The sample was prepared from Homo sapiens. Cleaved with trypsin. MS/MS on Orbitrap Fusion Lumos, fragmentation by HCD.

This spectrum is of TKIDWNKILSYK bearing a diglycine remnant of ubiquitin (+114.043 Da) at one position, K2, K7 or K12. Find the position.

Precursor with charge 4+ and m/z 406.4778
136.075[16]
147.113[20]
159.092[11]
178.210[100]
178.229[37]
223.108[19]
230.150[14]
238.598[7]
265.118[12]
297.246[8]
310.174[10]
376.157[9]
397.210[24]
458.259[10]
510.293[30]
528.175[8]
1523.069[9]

Putting the modification on K7 matches b2 at 230.150 and b4 at 458.259; putting it on K2 does not. The fragment evidence, y1 at 147.113, y3 at 397.210 and y4 at 510.293, agrees with K7 but not with K12. Modified at K7: TKIDWNK(gg)ILSYK.

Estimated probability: 99%
Peak assignments: 136.075 [imm(Y)]; 147.113 [y1]; 159.092 [imm(W)]; 230.150 [b2]; 310.174 [y2]; 397.210 [y3]; 458.259 [b4]; 510.293 [y4]